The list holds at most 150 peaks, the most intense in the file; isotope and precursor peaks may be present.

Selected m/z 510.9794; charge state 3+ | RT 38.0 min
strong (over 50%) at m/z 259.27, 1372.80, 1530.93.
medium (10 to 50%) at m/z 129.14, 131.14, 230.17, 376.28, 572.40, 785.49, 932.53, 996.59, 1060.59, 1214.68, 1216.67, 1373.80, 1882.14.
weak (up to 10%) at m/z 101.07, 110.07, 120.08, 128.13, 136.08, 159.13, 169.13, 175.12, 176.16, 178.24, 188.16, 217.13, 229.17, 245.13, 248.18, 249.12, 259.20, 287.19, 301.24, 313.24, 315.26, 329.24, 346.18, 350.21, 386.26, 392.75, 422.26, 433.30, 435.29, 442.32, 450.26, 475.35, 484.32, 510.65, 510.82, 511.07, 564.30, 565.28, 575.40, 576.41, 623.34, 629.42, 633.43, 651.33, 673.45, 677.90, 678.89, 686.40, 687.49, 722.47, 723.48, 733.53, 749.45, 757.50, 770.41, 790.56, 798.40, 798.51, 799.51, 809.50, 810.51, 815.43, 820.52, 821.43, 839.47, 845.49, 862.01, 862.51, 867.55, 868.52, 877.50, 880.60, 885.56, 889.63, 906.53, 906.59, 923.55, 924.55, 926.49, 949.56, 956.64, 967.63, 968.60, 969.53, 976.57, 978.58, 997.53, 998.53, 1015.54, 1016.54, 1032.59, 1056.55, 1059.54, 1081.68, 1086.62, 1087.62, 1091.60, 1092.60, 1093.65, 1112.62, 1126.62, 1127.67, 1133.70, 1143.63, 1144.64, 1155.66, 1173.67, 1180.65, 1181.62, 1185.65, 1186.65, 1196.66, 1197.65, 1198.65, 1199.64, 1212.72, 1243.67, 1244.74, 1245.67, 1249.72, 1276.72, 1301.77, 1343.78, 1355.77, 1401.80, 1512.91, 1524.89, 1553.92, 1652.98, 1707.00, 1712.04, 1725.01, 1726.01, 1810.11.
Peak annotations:
376.28: y1
733.53: y2
880.60: y3
967.63: y4
484.32: y4 2+
1081.68: y5
1244.74: y6
287.19: b1
450.26: b2
564.30: b3
651.33: b4
798.40: b5
1155.66: b6
259.20: a1
422.26: a2
623.34: a4
770.41: a5
1530.93: prec
120.08: imm(F)
136.08: imm(Y)
230.17: intact tag
128.13: reporter ion
129.14: reporter ion
131.14: reporter ion
Candidates:
- [+229.1629]-GYNSFK[+229.1629]K[+229.1629]: 90%
Modifications: a TMT 6/10/11-plex tag on the N-terminus, a TMT 6/10/11-plex tag on K6 and a TMT 6/10/11-plex tag on K7
Chemical formula: C63[13C]12H118N13[15N]3O17
Mass error: -0.7 ppm
Cleavages seen: 6 of 6
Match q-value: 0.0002
Organism: Bacillus subtilis
Stretches of unproven order: none

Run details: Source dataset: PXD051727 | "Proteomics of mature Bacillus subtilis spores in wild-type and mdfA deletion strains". The analysed material came from Bacillus subtilis PY79. Recorded for this sample: strain: PY79; material: mature spores; extract: high pH reversed-phase peptide fraction; fraction: 7. Digest: trypsin. Data were collected on Orbitrap Fusion.